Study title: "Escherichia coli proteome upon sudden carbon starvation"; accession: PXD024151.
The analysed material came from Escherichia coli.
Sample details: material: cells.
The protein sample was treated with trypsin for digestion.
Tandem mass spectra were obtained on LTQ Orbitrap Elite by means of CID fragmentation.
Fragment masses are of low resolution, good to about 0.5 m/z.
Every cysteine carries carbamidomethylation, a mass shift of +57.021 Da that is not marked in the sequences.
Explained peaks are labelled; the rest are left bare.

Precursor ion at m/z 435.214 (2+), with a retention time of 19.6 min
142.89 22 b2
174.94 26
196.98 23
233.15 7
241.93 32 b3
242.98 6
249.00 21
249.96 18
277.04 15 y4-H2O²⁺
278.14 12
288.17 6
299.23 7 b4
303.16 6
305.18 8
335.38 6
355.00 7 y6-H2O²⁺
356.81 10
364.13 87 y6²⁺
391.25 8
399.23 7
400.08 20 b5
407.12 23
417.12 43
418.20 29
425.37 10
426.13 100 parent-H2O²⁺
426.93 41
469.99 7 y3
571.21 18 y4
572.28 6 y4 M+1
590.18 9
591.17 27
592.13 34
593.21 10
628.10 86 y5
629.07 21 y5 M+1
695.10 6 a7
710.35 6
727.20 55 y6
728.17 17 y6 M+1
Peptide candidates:
1. AAVGTCYK (0.98)
PTMs: only the fixed ones | Formula: C37H60N10O12S | Monoisotopic mass: 868.4113 Da | Cleavages seen: 4 of 7 | From protein: tRNA 2-selenouridine synthase (selU, Q8XCZ2) | Residues: 49-56 | Organism: Escherichia coli | Precursor neutral mass: 868.413 Da | Residues whose order the peaks leave open: C6-K8